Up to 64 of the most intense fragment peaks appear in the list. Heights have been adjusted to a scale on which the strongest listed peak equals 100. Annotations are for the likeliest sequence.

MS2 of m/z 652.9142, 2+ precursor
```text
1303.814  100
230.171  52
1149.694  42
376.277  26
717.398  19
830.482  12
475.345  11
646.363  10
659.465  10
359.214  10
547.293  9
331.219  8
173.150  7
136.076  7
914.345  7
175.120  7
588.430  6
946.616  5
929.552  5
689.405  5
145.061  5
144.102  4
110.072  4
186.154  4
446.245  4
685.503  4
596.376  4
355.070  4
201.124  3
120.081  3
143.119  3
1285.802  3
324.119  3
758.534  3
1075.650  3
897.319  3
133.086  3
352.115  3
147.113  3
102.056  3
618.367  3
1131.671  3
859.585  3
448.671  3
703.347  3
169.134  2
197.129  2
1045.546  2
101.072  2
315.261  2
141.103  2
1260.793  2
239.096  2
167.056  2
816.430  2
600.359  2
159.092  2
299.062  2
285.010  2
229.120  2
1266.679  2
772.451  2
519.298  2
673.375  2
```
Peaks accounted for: 376.277 [y1+ +K(tmt)] | 475.345 [y2+ +V] | 588.430 [y3+ +I] | 659.465 [y4+ +A] | 758.534 [y5+ +V] | 859.585 [y6+ +T] | 946.616 [y7+ +S] | 359.214 [b1+ +(tmt)-E] | 446.245 [b2+ +S] | 547.293 [b3+ +T] | 646.363 [b4+ +V] | 717.398 [b5+ +A] | 830.482 [b6+ +I] | 929.552 [b7+ +V] | 331.219 [a1+] | 519.298 [a3+] | 618.367 [a4+] | 689.405 [a5+] | 102.056 [immonium E] | 230.171 [tag ion]
Candidate: (tmt)-ESTVAIVK(tmt)
Confidence: 99%
Explained intensity: 43%; Bond coverage: 7 of 7; Protein: Phasin (phaP1, Q0KBV4); Organism: Cupriavidus necator; Neutral mass: 1303.814 Da

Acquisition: Species sampled: Cupriavidus necator H16. Sample details: strain: H16; material: cells. The protein sample was treated with trypsin for digestion. Mass spectrometer used: Q Exactive. Multiply charged fragments may be listed at their singly charged m/z, since the data were charge-deconvoluted.